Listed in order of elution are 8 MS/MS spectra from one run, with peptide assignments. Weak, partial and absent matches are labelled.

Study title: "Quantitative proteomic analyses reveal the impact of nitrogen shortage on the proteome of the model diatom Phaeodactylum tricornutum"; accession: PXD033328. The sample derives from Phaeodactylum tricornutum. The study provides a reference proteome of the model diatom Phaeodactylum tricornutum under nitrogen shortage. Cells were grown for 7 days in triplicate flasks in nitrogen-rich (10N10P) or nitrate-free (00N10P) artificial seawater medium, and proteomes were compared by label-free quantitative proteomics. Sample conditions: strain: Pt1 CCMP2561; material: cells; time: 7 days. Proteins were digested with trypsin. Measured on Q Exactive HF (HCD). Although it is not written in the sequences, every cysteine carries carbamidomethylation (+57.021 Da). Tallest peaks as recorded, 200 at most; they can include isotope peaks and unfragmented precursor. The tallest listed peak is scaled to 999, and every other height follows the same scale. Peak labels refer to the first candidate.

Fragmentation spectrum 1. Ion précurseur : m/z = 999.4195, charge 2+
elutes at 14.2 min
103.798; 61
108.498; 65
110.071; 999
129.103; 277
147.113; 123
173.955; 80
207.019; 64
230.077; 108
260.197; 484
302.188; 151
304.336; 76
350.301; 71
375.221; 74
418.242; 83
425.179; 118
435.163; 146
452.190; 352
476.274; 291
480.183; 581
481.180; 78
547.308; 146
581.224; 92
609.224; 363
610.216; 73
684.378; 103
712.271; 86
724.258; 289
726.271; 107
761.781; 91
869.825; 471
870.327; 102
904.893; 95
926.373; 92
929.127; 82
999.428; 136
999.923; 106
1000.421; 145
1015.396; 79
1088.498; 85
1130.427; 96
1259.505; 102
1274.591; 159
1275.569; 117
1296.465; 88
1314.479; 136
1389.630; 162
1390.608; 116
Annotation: 110.071 imm. H; 129.103 y1-H2O; 147.113 y1; 230.077 b2; 260.197 y2; 375.221 y3; 425.179 internal SEHA; 476.274 y4; 481.180 b4; 547.308 y5; 610.216 b5; 684.378 y6; 724.258 b6; 726.271 b13++; 761.781 b14++; 869.825 b16++; 870.327 b16++ 13C; 926.373 b17++; 999.428 parent++; 999.923 parent++ 13C; 1000.421 parent++ 13C2; 1274.591 y12; 1296.465 b12-H2O; 1314.479 b12
Sequence: [+43.0058]-ADNHENGESTSEHATDLK (prob. 55%)

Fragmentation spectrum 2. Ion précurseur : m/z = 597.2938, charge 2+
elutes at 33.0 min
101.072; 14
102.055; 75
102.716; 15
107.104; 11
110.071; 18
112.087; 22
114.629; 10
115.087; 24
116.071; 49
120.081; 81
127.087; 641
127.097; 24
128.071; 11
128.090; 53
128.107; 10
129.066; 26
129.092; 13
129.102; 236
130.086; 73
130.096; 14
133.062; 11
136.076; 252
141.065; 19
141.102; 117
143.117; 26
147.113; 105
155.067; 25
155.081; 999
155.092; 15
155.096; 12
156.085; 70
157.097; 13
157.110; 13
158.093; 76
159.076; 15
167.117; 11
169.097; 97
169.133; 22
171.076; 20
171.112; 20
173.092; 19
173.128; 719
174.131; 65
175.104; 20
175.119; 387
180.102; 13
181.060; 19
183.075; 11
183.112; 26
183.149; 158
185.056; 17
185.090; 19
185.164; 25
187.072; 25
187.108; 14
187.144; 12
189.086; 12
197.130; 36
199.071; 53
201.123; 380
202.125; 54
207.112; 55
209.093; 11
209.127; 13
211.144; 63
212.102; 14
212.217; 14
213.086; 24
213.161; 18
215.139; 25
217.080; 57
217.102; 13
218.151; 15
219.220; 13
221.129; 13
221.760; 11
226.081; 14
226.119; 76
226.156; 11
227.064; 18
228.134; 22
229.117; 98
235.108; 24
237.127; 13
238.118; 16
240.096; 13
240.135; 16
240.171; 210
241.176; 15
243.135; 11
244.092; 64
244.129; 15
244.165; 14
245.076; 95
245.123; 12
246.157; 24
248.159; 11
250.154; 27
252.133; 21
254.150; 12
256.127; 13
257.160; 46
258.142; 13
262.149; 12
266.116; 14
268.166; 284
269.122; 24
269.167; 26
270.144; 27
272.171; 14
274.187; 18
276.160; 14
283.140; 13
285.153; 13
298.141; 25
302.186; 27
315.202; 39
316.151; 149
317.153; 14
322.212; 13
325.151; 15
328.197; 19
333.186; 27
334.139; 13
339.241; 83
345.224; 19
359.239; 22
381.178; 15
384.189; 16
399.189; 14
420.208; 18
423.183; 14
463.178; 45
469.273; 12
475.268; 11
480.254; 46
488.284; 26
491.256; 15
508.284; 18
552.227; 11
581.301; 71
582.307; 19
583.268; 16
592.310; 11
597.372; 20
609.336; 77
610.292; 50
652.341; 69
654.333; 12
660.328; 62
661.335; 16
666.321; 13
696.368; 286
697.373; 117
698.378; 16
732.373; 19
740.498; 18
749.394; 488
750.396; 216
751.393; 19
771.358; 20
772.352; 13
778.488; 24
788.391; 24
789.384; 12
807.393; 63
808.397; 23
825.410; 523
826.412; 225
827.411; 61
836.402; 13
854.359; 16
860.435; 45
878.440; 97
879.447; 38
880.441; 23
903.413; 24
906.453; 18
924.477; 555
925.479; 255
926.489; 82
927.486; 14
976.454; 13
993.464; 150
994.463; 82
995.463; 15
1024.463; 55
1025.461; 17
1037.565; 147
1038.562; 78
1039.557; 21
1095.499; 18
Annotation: 102.055 imm. E; 112.087 imm. R-NH3; 120.081 imm. F; 157.110 y1-H2O; 158.093 y1-NH3; 173.128 a2; 174.131 a2 13C; 175.119 y1; 183.112 b2-H2O; 201.123 b2; 202.125 b2 13C; 245.123 y2-NH3; 252.133 internal PAT-H2O; 262.149 y2; 270.144 internal PAT; 298.141 b3-H2O; 316.151 b3; 317.153 b3 13C; 333.186 y3; 399.189 internal EPAT; 480.254 y4; 581.301 y5; 582.307 y5 13C; 652.341 y6; 732.373 y7-NH3; 749.394 y7; 750.396 y7 13C; 751.393 y7 13C2; 878.440 y8; 879.447 y8 13C; 993.464 y9; 994.463 y9 13C; 995.463 y9 13C2
Sequence: SLDEPATFASR (prob. 98%)

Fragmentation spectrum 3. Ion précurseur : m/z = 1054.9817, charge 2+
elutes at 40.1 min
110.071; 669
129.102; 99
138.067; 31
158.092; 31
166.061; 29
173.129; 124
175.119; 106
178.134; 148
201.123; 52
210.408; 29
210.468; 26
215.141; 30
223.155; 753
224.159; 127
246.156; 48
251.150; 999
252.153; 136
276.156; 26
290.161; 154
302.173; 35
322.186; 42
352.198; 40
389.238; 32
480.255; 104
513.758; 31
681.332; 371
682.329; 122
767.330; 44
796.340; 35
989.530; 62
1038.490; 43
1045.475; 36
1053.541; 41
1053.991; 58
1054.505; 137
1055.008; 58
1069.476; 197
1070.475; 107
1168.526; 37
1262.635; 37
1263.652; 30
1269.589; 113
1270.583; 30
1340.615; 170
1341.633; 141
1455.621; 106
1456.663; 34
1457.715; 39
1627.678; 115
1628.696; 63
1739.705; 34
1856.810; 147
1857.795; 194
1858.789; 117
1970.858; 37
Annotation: 110.071 imm. H; 158.092 y1-NH3; 173.129 internal TV-CO; 175.119 y1; 201.123 internal TV; 215.141 internal LT; 223.155 a2; 224.159 a2 13C; 251.150 b2; 252.153 b2 13C; 322.186 y2; 352.198 b3; 480.255 b4; 681.332 y6; 767.330 b7; 1038.490 b10; 1045.475 parent-NH3++; 1069.476 y9; 1070.475 y9 13C; 1168.526 y10; 1269.589 y11; 1270.583 y11 13C; 1340.615 y12; 1627.678 b15; 1856.810 y17
Sequence: HLTQGDDATVCIDNSSAFR picked at isotope +2 (prob. 99%)

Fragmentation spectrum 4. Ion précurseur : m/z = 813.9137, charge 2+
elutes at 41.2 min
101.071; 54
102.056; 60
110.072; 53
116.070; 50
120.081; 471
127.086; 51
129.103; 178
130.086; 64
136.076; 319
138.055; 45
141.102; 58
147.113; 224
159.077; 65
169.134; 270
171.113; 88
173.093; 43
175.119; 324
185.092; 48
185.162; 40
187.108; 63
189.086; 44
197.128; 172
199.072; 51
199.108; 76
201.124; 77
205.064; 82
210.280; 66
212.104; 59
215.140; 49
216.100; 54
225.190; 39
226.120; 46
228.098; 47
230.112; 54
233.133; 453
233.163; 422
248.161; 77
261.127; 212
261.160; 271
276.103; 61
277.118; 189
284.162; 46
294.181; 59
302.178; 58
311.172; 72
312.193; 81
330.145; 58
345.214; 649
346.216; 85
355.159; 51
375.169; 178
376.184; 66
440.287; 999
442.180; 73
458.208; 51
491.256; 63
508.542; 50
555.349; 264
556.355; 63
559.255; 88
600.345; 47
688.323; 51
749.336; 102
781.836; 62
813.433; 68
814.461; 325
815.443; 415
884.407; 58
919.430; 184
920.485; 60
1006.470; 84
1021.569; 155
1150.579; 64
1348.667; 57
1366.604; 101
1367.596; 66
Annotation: 102.056 imm. E; 129.103 y1-H2O; 130.086 y1-NH3; 136.076 imm. Y; 147.113 y1; 171.113 internal TP-CO; 197.128 b2-CH4SO; 199.108 internal TP; 216.100 internal NT; 233.133 a2; 248.161 y2; 261.127 b2; 294.181 internal TPL-H2O; 311.172 b3-CH4SO; 312.193 internal TPL; 345.214 y3; 346.216 y3 13C; 375.169 b3; 440.287 y4-H2O; 458.208 b4-H2O; 555.349 y5; 556.355 y5 13C; 1021.569 y9; 1348.667 y12-NH3
Sequence: M[+15.9949]LNTETYTTPLPTK picked at isotope +1 (prob. 99%)

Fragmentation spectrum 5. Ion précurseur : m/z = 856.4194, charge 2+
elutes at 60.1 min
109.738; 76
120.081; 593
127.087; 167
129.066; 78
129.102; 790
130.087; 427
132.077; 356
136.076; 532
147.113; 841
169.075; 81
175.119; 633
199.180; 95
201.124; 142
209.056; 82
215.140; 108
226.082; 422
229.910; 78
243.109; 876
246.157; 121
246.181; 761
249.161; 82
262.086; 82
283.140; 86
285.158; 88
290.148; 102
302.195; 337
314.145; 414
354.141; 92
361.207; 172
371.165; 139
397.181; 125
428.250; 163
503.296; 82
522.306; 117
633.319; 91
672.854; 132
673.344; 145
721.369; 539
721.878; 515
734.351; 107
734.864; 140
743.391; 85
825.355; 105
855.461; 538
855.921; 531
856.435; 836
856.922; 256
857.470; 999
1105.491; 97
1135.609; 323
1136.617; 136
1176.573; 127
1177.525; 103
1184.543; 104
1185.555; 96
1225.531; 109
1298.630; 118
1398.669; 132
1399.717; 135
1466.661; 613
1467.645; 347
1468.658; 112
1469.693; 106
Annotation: 120.081 imm. F; 129.102 y1-H2O; 130.087 y1-NH3; 147.113 y1; 201.124 internal TV; 215.140 internal TI; 226.082 b2-NH3; 243.109 b2; 246.181 y2; 314.145 b3; 361.207 y3; 397.181 b4-H2O; 721.369 b7-H2O; 1105.491 b10; 1184.543 y10; 1185.555 y10 13C; 1398.669 y12; 1466.661 b13
Sequence: NQATINPENTVFDVK, carrying a sodium ion in place of a proton (+21.982 Da) at an undetermined site (prob. 90%)

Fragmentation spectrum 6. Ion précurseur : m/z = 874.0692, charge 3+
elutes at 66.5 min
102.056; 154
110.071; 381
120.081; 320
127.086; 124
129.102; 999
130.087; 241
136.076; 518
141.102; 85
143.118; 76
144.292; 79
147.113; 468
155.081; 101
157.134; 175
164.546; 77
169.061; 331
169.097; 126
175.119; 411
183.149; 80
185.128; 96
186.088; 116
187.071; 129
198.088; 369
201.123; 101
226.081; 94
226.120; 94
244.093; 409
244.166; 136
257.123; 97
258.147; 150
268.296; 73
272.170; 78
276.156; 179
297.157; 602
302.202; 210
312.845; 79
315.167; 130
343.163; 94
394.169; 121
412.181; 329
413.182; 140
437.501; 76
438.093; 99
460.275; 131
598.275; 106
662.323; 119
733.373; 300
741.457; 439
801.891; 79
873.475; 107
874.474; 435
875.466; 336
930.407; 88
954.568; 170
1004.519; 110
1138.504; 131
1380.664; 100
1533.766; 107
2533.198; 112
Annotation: 102.056 a1; 110.071 imm. H; 129.102 y1-H2O; 130.087 y1-NH3; 136.076 imm. Y; 147.113 y1; 169.061 b2-H2O; 187.071 b2; 226.081 b3-H2O; 244.093 b3; 257.123 internal AAN; 258.147 y2-H2O; 276.156 y2; 315.167 a4; 343.163 b4; 412.181 b5-H2O; 413.182 b5-H2O 13C; 460.275 y4; 1380.664 y13
Sequence: EGGVSMGYGYVHYETAEAANAAIEK picked at isotope +3 (prob. 85%)

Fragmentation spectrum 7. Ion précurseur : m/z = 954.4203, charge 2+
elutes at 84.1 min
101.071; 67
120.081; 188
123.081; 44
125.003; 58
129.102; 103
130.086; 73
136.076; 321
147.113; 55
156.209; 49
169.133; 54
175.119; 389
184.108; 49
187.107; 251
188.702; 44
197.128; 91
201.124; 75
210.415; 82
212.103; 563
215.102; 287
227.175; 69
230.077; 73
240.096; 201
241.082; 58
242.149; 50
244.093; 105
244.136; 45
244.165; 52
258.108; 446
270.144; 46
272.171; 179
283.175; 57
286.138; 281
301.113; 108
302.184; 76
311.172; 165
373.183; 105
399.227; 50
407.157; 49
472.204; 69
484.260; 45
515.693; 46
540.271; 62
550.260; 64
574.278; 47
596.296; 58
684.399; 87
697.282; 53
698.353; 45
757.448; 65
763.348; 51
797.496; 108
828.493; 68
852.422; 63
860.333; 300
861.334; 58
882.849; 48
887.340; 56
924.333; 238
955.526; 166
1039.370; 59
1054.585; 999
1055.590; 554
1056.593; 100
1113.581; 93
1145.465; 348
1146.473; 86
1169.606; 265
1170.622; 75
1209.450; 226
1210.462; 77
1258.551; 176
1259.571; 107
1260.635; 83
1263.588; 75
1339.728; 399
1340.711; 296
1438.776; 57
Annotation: 175.119 y1; 187.107 a2; 215.102 b2; 286.138 b3; 373.183 y3-CH4SO; 472.204 b5; 860.333 y8-CH4SO; 861.334 y8-CH4SO 13C; 924.333 y8; 1039.370 y9; 1145.465 y11-CH4SO; 1146.473 y11-CH4SO 13C; 1209.450 y11; 1210.462 y11 13C; 1258.551 y12-CH4SO
Sequence: DVAADLLGLDGADEDM[+15.9949]DR picked at isotope +1 (prob. 80%)

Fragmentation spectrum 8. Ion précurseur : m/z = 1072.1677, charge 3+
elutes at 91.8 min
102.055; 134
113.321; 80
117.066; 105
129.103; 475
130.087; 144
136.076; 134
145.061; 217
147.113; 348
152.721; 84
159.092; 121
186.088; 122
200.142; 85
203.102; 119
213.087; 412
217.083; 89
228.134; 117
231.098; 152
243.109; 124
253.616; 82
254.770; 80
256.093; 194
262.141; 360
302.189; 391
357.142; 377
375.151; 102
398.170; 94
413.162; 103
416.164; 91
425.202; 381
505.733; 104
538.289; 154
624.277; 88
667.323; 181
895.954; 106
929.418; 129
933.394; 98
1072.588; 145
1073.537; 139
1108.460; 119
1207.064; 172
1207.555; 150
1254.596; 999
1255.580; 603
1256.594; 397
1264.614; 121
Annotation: 102.055 imm. E; 117.066 a2; 129.103 y1-H2O; 130.087 y1-NH3; 136.076 imm. Y; 145.061 b2; 147.113 y1; 159.092 imm. W; 186.088 internal AN; 200.142 internal NI-CO; 203.102 internal ET-CO; 213.087 internal ET-H2O; 217.083 internal SE; 228.134 internal NI; 231.098 internal ET; 243.109 internal NQ; 256.093 b3-H2O; 262.141 y2; 357.142 b4-H2O; 375.151 b4; 425.202 y3; 538.289 y4; 667.323 y5; 929.418 y7; 1254.596 y10
Sequence: GSETEANIDWNSINQATKPEVFDELYDK picked at isotope +1 (prob. 40%); GSETEANIDWNSIN[+0.9840]QATKPEVFDELYDK (prob. 20%); GSETEANIDWN[+0.9840]SINQATKPEVFDELYDK (prob. 20%); GSETEANIDWNSINQ[+0.9840]ATKPEVFDELYDK (prob. 5%)